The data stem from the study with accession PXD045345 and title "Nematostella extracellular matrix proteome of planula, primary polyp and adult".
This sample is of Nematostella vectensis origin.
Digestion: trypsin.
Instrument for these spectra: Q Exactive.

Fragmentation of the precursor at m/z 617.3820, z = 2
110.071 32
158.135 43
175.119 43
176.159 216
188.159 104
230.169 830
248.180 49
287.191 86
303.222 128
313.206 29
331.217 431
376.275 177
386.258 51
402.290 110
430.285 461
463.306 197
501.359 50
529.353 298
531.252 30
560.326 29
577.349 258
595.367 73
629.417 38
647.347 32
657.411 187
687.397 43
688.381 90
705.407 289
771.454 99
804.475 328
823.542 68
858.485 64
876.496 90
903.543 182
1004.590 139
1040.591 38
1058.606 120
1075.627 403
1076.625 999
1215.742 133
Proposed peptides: {"[TMT6plex]-TVVQNSK[TMT6plex]": "99%"}
Elemental formula: C48[13C]8H98N12[15N]2O16 | Calculated mass: 1232.7494 Da | Precursor mass error: +0.0 ppm | Intensity explained: 61% | From protein: VWFA domain-containing protein (NEMVEDRAFT_v1g207953, A7S7E3) | Organism: Nematostella vectensis | Precursor neutral mass: 1232.749 Da | Order not shown by the fragments: none
Peak labels: 230.169 [cleaved tag]; 430.285 [b(2)+]; 331.217 [b(1)+]; 804.475 [y(5)+]; 529.353 [b(3)+]; 705.407 [y(4)+]; 577.349 [y(3)+]; 463.306 [y(2)+]; 657.411 [b(4)+]; 903.543 [y(6)+]; 376.275 [y(1)+]; 303.222 [a(1)+]; 402.290 [a(2)+]; 771.454 [b(5)+]; 688.381 [y(4)-NH3+]; 858.485 [b(6)+]; 501.359 [a(3)+]; 687.397 [y(4)-H2O+]; 629.417 [a(4)+]; 560.326 [y(3)-NH3+]